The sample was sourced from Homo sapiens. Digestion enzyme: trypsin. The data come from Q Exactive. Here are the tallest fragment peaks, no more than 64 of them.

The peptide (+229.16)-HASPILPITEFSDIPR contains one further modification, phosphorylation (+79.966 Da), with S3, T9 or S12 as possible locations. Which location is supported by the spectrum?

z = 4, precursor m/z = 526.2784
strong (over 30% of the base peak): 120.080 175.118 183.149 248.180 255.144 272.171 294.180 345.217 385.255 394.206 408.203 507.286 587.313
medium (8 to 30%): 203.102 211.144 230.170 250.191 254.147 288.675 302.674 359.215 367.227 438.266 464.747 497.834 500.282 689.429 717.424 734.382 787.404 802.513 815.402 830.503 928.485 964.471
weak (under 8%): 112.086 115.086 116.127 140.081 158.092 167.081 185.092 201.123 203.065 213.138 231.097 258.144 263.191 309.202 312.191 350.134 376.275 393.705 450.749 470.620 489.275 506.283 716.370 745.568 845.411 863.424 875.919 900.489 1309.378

The modification is placed on S3, which gives (+229.16)-HAS(+79.97)PILPITEFSDIPR. S3 accounts for b(5)++ at 408.203, b(5) at 815.402 and b(6) at 928.485, which T9 cannot do. Localization to S3 is in line with b(5)++ at 408.203, y(5) at 587.313 and y(6) at 734.382; localization to S12 is not.

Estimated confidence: almost certain, 99%
Identified fragments:
112.086: imm(R-NH3)
120.080: imm(F)
158.092: y(1)-NH3
175.118: y(1)
183.149: int. PI-CO
203.065: int. SD
203.102: int. TE-CO
211.144: int. PI
230.170: cleaved tag
231.097: int. TE
254.147: b(3)-H3PO4++
255.144: y(2)-NH3
272.171: y(2)
294.180: int. PIT-H2O
302.674: b(4)-H3PO4++
312.191: int. PIT
350.134: int. FSD
359.215: b(5)-H3PO4++
367.227: b(1)
385.255: y(3)
408.203: b(5)++
438.266: b(2)
464.747: b(6)++
500.282: y(4)
507.286: b(3)-H3PO4
587.313: y(5)
716.370: y(6)-H2O
717.424: b(5)-H3PO4
734.382: y(6)
787.404: a(5)
815.402: b(5)
830.503: b(6)-H3PO4
845.411: y(7)-H2O
863.424: y(7)
900.489: a(6)
928.485: b(6)
964.471: y(8)